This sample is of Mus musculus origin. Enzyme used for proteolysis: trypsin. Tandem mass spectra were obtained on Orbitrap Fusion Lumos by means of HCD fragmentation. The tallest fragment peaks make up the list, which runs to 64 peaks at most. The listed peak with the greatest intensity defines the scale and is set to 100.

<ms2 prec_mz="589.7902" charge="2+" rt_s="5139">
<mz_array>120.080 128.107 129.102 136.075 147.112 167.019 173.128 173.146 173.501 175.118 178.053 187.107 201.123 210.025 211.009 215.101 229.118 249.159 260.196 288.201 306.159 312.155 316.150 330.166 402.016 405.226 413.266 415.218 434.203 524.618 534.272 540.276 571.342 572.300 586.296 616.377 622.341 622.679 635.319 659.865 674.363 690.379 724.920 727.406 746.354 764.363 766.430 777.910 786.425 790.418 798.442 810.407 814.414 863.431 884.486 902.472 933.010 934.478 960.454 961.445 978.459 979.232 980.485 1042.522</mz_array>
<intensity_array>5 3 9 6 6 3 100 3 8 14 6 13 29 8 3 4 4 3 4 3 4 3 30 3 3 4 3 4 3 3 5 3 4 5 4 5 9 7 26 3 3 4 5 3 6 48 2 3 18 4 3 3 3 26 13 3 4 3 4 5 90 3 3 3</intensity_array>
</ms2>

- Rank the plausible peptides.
  SIDVETEVMR
Posterior probability: 99%
Also possible: nothing close

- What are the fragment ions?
  173.128: a2, 175.118: y1, 187.107: DV-CO internal, 201.123: b2, 215.101: DV internal, 229.118: ID internal, 306.159: y2, 312.155: VET-H2O internal, 316.150: b3, 330.166: VET internal, 405.226: y3, 415.218: b4, 534.272: y4, 635.319: y5, 746.354: y6-H2O, 764.363: y6, 863.431: y7, 960.454: y8-H2O, 961.445: y8-NH3, 978.459: y8